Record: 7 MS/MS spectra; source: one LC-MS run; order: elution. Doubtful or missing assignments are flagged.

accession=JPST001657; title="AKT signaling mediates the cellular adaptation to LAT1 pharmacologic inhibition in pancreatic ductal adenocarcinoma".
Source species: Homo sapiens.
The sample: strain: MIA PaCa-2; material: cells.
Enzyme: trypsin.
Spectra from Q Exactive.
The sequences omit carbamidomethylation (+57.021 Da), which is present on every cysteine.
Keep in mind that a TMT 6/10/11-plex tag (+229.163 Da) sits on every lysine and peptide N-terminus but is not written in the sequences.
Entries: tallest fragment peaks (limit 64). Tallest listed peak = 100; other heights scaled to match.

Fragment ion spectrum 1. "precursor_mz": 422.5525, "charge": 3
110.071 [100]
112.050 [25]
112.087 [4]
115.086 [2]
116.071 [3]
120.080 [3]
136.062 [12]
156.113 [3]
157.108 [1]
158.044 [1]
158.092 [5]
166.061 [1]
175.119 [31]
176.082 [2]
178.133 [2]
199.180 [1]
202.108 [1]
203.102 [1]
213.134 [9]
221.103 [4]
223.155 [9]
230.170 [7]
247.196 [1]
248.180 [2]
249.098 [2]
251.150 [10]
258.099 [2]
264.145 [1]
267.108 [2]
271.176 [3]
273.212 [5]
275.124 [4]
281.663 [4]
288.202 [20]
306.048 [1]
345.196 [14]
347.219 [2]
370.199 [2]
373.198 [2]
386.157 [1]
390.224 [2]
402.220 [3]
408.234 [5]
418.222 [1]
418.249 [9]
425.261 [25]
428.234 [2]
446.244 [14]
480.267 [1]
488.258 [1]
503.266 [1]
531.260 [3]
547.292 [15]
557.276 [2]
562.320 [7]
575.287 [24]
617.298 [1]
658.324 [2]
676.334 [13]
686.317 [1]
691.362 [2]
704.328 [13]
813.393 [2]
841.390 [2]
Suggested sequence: DTEEHHLR [almost certain]
Calculated mass: 1264.6363 Da
Explained intensity: 79%
Annotated peaks: 110.071 immonium H | 112.087 immonium R-NH3 | 157.108 y1-H2O | 158.092 y1-NH3 | 175.119 y1 | 213.134 y3²⁺ | 223.155 internal HL-CO | 230.170 intact tag | 249.098 internal EH-H2O | 251.150 internal HL | 267.108 internal EH | 271.176 y2-NH3 | 275.124 internal HH | 281.663 y4²⁺ | 288.202 y2 | 345.196 b1 | 408.234 y3-NH3 | 418.249 a2 | 425.261 y3 | 428.234 b2-H2O | 446.244 b2 | 547.292 a3 | 557.276 b3-H2O | 562.320 y4 | 575.287 b3 | 676.334 a4 | 686.317 b4-H2O | 691.362 y5 | 704.328 b4 | 813.393 a5 | 841.390 b5

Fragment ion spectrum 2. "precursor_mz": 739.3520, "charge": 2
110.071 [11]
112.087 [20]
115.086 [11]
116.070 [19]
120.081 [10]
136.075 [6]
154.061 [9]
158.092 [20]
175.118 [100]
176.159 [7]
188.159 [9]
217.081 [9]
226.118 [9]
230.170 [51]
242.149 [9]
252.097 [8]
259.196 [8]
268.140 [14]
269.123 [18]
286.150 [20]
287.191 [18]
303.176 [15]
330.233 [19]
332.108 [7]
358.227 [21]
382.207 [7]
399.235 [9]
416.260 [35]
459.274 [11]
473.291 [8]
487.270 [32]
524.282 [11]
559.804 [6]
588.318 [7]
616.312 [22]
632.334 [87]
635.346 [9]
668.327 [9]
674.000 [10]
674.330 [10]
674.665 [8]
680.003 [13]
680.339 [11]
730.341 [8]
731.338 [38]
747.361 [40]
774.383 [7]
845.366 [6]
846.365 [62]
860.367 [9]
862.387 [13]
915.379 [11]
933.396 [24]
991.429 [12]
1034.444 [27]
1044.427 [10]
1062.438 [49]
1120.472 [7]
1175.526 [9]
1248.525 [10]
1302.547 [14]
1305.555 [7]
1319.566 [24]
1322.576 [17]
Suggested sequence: GAEEDDSELQR [almost certain]
Calculated mass: 1476.6895 Da
Explained intensity: 72%
Annotated peaks: 112.087 immonium R-NH3 | 158.092 y1-NH3 | 175.118 y1 | 217.081 internal SE | 230.170 intact tag | 242.149 internal LQ | 259.196 a1 | 286.150 y2-NH3 | 287.191 b1 | 303.176 y2 | 330.233 a2 | 332.108 internal DSE | 358.227 b2 | 399.235 y3-NH3 | 416.260 y3 | 459.274 a3 | 487.270 b3 | 588.318 a4 | 616.312 b4 | 632.334 y5 | 730.341 p-H2O²⁺ | 731.338 b5 | 747.361 y6 | 845.366 y7-NH3 | 846.365 b6 | 862.387 y7 | 915.379 b7-H2O | 933.396 b7 | 991.429 y8 | 1034.444 a8 | 1044.427 b8-H2O | 1062.438 b8 | 1120.472 y9 | 1175.526 b9

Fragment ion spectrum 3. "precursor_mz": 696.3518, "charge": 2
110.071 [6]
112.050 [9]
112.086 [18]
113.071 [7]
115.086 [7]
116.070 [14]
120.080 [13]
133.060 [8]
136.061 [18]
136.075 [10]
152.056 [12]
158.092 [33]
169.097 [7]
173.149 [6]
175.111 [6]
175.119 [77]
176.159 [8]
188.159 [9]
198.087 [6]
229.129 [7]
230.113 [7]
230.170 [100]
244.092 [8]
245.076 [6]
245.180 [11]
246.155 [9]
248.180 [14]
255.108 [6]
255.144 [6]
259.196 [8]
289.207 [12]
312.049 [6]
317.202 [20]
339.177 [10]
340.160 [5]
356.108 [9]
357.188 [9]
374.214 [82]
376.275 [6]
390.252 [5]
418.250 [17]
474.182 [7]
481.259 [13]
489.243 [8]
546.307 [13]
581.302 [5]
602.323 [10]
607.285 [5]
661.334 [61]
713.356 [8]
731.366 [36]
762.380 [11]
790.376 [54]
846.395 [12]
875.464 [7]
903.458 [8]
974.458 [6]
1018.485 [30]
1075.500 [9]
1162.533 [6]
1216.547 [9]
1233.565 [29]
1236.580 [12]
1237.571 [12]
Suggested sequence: STQDEIN(deam)QAR [almost certain]
Calculated mass: 1390.6891 Da
Explained intensity: 68%
Annotated peaks: 112.086 immonium R-NH3 | 158.092 y1-NH3 | 175.119 y1 | 229.129 y2-NH3 | 230.113 internal TQ | 230.170 intact tag | 244.092 internal QD | 245.076 internal DE | 246.155 y2 | 289.207 a1 | 317.202 b1 | 357.188 y3-NH3 | 374.214 y3 | 390.252 a2 | 418.250 b2 | 474.182 internal TQDE | 489.243 y4 | 546.307 b3 | 602.323 y5 | 661.334 b4 | 713.356 y6-H2O | 731.366 y6 | 762.380 a5 | 790.376 b5 | 846.395 y7 | 875.464 a6 | 903.458 b6 | 974.458 y8 | 1018.485 b7 | 1075.500 y9

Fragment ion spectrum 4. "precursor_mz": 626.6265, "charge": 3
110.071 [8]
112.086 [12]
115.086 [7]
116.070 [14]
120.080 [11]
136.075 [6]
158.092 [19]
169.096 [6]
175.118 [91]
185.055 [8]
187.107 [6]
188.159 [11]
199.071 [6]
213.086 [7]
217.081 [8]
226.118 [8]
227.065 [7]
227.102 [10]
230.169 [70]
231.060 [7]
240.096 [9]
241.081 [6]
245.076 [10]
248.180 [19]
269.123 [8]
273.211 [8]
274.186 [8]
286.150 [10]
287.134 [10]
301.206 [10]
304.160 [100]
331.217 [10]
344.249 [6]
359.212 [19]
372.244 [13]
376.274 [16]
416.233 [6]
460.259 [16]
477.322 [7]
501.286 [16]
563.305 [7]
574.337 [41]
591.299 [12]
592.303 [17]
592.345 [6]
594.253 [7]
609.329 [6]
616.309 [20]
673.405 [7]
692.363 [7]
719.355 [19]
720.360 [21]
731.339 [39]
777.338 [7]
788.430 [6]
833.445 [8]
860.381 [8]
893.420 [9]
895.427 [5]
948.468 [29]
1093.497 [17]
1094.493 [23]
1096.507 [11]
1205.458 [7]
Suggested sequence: AAEDDEDDDVD(-h2o)TK [more likely than not]; else AAEDDEDDDVDT(-h2o)K [less likely]
Annotated peaks for the first candidate: 230.169 intact tag | 273.211 a1 | 301.206 b1 | 344.249 a2 | 372.244 b2 | 376.274 y1 | 477.322 y2 | 501.286 b3 | 574.337 y3 | 616.309 b4 | 673.405 y4 | 731.339 b5 | 788.430 y5 | 860.381 b6 | 1205.458 b9

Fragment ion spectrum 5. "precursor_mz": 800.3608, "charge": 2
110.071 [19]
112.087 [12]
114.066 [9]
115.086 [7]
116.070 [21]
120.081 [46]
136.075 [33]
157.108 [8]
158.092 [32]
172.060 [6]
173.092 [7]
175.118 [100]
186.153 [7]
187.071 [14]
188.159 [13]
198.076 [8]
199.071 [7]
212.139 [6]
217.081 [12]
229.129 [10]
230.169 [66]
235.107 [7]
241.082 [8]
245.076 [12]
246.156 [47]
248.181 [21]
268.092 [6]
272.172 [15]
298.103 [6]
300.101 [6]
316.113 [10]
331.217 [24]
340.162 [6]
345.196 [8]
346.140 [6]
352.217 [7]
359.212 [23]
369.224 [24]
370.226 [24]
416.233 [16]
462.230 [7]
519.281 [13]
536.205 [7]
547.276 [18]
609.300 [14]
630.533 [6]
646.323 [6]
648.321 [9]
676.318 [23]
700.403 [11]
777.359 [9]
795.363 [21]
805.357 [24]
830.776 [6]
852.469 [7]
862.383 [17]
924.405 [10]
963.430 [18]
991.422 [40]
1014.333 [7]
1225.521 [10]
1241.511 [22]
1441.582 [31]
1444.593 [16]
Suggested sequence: EGMEEGEFSEAR [almost certain]
Calculated mass: 1598.7085 Da
Explained intensity: 65%
Annotated peaks: 112.087 immonium R-NH3 | 120.081 immonium F | 157.108 y1-H2O | 158.092 y1-NH3 | 175.118 y1 | 187.071 internal EG | 199.071 internal SE-H2O | 217.081 internal SE | 229.129 y2-NH3 | 230.169 intact tag | 235.107 internal FS | 246.156 y2 | 298.103 internal EEG-H2O | 316.113 internal EEG | 331.217 a1 | 359.212 b1 | 416.233 b2 | 462.230 y4 | 519.281 a3 | 547.276 b3 | 609.300 y5 | 648.321 a4 | 676.318 b4 | 777.359 y7-H2O | 795.363 y7 | 805.357 b5 | 862.383 b6 | 924.405 y8 | 963.430 a7 | 991.422 b7 | 1225.521 b9 | 1241.511 y11

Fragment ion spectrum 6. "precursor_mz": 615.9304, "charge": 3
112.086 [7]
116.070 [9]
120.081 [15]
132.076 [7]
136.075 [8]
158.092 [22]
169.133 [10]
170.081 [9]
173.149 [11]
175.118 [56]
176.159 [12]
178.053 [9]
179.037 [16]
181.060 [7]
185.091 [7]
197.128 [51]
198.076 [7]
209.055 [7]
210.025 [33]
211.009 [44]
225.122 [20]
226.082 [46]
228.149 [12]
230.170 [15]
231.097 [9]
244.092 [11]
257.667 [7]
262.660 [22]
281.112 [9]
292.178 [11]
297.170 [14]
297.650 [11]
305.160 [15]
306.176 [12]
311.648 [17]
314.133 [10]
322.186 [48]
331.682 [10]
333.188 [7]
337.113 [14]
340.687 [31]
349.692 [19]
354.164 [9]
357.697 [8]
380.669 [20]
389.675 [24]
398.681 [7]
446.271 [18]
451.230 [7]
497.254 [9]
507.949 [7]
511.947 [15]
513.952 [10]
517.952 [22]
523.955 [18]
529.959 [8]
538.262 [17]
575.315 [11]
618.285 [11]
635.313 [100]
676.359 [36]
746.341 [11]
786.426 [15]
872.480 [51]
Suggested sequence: S(ph)RS(ph)SS(ph)PVTELASR [more likely than not]; else S(ph)RS(ph)S(ph)SPVTELASR [less likely]; else S(ph)RSS(ph)S(ph)PVTELASR [less likely]
Annotated peaks for the first candidate: 112.086 immonium R-NH3 | 158.092 y1-NH3 | 175.118 y1 | 228.149 b2-H3PO4²⁺ | 230.170 intact tag | 311.648 b3-H3PO4²⁺ | 333.188 y3 | 446.271 y4 | 575.315 y5 | 676.359 y6 | 872.480 y8

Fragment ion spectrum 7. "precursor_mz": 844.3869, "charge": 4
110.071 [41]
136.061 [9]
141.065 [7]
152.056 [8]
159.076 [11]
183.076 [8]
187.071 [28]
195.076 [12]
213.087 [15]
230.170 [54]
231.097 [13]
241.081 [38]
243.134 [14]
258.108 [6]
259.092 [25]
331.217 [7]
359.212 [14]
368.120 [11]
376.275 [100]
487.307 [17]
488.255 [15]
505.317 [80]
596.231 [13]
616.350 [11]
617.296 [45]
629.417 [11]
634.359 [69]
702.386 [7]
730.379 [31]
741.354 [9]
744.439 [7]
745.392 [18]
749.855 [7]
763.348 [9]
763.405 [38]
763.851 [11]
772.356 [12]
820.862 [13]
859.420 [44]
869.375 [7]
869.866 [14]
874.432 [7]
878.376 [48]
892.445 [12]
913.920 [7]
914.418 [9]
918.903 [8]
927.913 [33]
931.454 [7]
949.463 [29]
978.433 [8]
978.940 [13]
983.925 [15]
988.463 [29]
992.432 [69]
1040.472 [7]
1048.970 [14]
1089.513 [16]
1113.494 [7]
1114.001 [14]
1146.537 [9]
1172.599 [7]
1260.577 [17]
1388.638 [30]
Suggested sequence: EEELEETGNQHN(deam)DVEIEEAGEEEEK [highly likely]; else EEELEETGN(deam)QHNDVEIEEAGEEEEK [less likely]
Calculated mass: 3373.5211 Da
Explained intensity: 89%
Annotated peaks for the first candidate: 110.071 immonium H | 141.065 internal TG-H2O | 159.076 internal TG | 187.071 internal GE | 213.087 internal ET-H2O | 230.170 intact tag | 231.097 internal ET | 241.081 internal EE-H2O | 243.134 internal EL | 258.108 internal EAG | 259.092 internal EE | 331.217 a1 | 359.212 b1 | 368.120 internal HN(deam)D | 376.275 y1 | 487.307 y2-H2O | 488.255 b2 | 505.317 y2 | 616.350 y3-H2O | 617.296 b3 | 634.359 y3 | 702.386 a4 | 730.379 b4 | 745.392 y4-H2O | 763.348 b11²⁺ | 763.405 y4 | 763.851 b11²⁺ iso1 | 820.862 b12²⁺ | 859.420 b5 | 869.375 b13-H2O²⁺ | 869.866 b13-NH3²⁺ | 874.432 y5-H2O | 878.376 b13²⁺ | 892.445 y5 | 918.903 b14-H2O²⁺ | 927.913 b14²⁺ | 931.454 y6-H2O | 949.463 y6 | 983.925 b15-NH3²⁺ | 988.463 b6 | 992.432 b15²⁺ | 1048.970 b16²⁺ | 1089.513 b7 | 1113.494 b17²⁺ | 1114.001 b17²⁺ iso1 | 1146.537 b8 | 1260.577 b9 | 1388.638 b10